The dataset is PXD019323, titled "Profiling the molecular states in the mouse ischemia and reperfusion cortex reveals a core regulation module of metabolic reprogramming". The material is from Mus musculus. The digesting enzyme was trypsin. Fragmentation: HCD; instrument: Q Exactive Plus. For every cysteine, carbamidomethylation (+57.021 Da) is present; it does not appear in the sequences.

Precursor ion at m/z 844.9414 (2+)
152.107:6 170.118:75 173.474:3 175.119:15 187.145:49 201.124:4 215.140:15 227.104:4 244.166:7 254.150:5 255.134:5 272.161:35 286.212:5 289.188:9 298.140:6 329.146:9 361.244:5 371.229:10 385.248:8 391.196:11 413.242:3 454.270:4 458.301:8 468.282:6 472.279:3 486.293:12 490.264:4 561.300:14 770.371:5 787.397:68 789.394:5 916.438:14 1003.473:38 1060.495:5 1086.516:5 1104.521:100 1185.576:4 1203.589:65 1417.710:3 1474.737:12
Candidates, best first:
1) TLGK[hydroxyisobutyryl]VTSEPEAVSER (0.90)
Modifications: hydroxyisobutyrylation on K4
Molecular formula: C71H121N19O28
Mass error: +3.2 ppm
Intensity explained: 80%
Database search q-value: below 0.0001
From protein: Microtubule-associated protein 2 (Map2, P20357)
Organism: Mus musculus
Observed mass: 1687.868 Da
Residues whose order the peaks leave open: T1-L2, P9-E10, S13-E14
Fragment matches: 175.119 = y1 | 187.145 = a2 | 201.124 = int(VT) | 215.140 = b2 | 227.104 = int(EP) | 244.166 = a3 | 254.150 = b3-H2O | 272.161 = b3 | 298.140 = int(PEA) | 371.229 = int(GK[hydroxyisobutyryl]V) | 385.248 = int(LGK[hydroxyisobutyryl]) | 391.196 = y3 | 458.301 = a4 | 468.282 = b4-H2O | 472.279 = int(GK[hydroxyisobutyryl]VT) | 486.293 = b4 | 490.264 = y4 | 561.300 = y5 | 770.371 = y7-NH3 | 787.397 = y7 | 916.438 = y8 | 1003.473 = y9 | 1086.516 = y10-H2O | 1104.521 = y10 | 1185.576 = y11-H2O | 1203.589 = y11 | 1417.710 = y12 | 1474.737 = y13